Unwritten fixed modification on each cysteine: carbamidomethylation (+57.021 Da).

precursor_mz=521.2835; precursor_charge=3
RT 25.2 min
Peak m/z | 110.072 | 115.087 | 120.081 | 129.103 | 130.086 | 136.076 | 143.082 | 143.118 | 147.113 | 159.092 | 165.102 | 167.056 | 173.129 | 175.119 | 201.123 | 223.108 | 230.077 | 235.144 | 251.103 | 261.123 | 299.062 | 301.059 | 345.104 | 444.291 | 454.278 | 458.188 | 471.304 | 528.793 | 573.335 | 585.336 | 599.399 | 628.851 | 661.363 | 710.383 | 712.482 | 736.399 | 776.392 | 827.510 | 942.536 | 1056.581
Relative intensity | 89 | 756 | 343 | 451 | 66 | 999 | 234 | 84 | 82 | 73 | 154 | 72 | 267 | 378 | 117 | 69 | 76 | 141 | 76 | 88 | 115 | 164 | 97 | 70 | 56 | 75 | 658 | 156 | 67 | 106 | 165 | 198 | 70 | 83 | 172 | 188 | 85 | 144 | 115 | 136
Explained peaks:
| m/z | ion |
|---|---|
| 175.12 | y1 +R |
| 471.30 | y4 +PAK |
| 599.40 | y5 +K |
| 712.48 | y6 +L |
| 827.51 | y7 +D |
| 942.54 | y8 +D |
| 1056.58 | y9 +N |
| 528.79 | y9^2 |
| 585.34 | y10^2 +L |
| 628.85 | y11^2 +S |
| 710.38 | y12^2 +Y |
| 143.08 | b1 +[Carbamyl]-V |
| 454.28 | y4-NH3 |
| 115.09 | a1 |
| 173.13 | internal-SL-CO |
| 201.12 | internal-SL |
| 223.11 | internal-YS-CO |
| 230.08 | internal-ND |
| 251.10 | internal-YS |
| 345.10 | internal-NDD |
| 458.19 | internal-LNDD |
| 136.08 | Imm-Y |
Possible peptides: {"[Carbamyl]-VYSLNDDLKPAKR": "99%"}
Chemical formula: C68H112N20O22 | Taxon: Homo sapiens | Order not shown by the fragments: P10-K12

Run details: The sample analysed here came from Homo sapiens. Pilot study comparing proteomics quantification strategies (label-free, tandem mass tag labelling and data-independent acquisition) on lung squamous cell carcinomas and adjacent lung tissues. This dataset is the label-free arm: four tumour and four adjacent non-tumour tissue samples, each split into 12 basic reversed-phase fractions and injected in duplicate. Conditions of this sample: material: lung tissue; clinical group: lung squamous cell carcinoma tumor; method: label-free LC-MS/MS, Q Exactive, basic reversed-phase fractionation; fraction: bRPLC fraction 02. Peptides were generated by digestion with trypsin. How were the ions fragmented? By HCD.